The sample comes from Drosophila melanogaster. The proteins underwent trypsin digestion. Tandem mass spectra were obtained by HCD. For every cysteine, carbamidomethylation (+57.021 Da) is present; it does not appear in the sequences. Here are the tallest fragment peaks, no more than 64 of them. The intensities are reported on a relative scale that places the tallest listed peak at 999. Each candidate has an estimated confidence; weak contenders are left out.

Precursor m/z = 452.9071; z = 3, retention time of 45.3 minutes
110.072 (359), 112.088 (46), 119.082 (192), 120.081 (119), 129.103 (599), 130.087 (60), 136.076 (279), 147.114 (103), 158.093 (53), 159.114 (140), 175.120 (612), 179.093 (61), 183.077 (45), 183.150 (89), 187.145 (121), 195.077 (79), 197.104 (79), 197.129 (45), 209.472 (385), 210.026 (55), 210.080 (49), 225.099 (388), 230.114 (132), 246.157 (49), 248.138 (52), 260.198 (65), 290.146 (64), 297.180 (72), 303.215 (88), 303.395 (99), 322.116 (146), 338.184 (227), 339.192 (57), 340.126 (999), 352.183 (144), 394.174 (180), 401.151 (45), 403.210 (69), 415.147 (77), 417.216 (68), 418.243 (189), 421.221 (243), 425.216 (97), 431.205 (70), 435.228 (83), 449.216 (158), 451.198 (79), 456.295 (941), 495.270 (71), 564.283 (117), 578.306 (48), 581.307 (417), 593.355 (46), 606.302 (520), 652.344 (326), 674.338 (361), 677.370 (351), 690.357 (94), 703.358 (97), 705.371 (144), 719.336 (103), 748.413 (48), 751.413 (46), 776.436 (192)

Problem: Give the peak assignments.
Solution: 112.09 (imm R-NH3), 136.08 (imm Y), 158.09 (y1-NH3), 175.12 (y1), 290.15 (y2), 403.21 (b3-H2O), 418.24 (y3), 421.22 (b3), 564.28 (y4-NH3), 578.31 (a5), 581.31 (y4), 606.30 (b5), 652.34 (y5), 705.37 (b6), 751.41 (y6)

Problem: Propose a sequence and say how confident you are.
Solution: {"YRTGQVAYKDR": "99%"}